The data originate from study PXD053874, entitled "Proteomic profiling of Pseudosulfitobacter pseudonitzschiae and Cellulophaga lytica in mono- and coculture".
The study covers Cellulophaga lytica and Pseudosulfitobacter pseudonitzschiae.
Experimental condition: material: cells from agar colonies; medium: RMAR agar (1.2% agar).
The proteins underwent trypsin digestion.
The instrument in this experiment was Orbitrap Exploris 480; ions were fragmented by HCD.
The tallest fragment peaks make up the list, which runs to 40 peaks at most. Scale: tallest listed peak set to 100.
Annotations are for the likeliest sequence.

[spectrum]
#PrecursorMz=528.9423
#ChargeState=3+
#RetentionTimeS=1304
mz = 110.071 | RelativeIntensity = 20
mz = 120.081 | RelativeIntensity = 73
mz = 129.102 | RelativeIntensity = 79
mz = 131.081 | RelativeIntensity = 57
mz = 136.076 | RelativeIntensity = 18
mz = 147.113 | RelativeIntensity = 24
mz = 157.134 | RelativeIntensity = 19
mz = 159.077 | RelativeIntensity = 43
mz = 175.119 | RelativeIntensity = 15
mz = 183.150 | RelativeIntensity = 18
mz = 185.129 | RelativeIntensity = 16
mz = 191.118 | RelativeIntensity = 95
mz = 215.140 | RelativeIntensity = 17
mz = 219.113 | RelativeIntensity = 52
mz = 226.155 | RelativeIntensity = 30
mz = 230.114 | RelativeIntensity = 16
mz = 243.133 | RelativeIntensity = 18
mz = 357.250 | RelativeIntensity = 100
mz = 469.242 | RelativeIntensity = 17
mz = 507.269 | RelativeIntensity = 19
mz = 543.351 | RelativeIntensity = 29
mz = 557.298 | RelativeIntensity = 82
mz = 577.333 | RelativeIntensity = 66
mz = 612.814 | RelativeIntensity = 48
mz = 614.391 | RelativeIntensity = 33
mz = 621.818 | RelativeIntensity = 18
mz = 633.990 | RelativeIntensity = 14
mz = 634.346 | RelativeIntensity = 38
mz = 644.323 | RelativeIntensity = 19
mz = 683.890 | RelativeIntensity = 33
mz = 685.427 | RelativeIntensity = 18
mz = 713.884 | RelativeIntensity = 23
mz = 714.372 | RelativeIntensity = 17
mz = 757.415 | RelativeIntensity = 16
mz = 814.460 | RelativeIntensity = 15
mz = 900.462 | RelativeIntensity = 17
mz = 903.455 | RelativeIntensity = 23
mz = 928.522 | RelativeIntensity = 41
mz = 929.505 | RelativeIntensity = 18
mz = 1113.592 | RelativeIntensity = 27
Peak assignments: 131.081 [a2] | 159.077 [b2] | 175.119 [y1] | 230.114 [b3] | 557.298 [y9++] | 612.814 [y10-H2O++] | 621.818 [y10++] | 713.884 [y12++] | 903.455 [y7] | 1113.592 [y9]
Shortlist:
* SAAIEPILEKNEDR (moderate, 70%)
Measured neutral mass: 1583.805 Da